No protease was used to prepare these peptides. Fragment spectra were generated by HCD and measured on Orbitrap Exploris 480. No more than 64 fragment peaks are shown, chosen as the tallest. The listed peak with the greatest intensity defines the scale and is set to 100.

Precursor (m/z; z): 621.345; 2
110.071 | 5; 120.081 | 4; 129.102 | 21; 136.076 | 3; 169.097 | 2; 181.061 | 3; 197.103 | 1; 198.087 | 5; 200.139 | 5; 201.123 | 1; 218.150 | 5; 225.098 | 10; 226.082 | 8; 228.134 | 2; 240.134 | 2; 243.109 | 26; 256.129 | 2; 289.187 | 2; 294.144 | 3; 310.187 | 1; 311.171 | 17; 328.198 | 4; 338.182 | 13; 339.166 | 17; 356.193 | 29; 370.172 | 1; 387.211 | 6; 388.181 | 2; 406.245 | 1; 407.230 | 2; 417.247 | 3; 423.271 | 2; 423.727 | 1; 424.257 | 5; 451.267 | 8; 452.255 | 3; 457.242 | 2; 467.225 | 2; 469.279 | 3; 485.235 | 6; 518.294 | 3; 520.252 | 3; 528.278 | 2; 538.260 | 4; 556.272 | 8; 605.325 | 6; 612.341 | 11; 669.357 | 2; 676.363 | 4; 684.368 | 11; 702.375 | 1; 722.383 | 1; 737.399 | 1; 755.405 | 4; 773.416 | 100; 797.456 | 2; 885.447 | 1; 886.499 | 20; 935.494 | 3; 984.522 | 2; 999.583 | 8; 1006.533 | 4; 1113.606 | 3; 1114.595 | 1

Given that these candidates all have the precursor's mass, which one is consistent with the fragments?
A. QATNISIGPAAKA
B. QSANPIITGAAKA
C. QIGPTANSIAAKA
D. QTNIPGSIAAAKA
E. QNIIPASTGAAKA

E, which is QNIIPASTGAAKA. Match counts for b and y ions: 4 for A, 5 for B, 3 for C, 4 for D and 13 for E.

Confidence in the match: 99%
Marked peaks:
m/z 169.097: PA internal
m/z 200.139: y2-H2O
m/z 201.123: y2-NH3
m/z 218.150: y2
m/z 225.098: b2-H2O
m/z 226.082: b2-NH3
m/z 228.134: NI internal
m/z 243.109: b2
m/z 256.129: PAS internal
m/z 289.187: y3
m/z 328.198: a3
m/z 338.182: b3-H2O
m/z 339.166: b3-NH3
m/z 356.193: b3
m/z 387.211: y9^2
m/z 417.247: y5
m/z 451.267: b4-H2O
m/z 452.255: b4-NH3
m/z 469.279: b4
m/z 485.235: PASTGA internal
m/z 518.294: y6
m/z 605.325: y7
m/z 612.341: precursor-H2O^2
m/z 676.363: y8
m/z 755.405: y9-H2O
m/z 773.416: y9
m/z 886.499: y10
m/z 935.494: b10-H2O
m/z 999.583: y11
m/z 1006.533: b11-H2O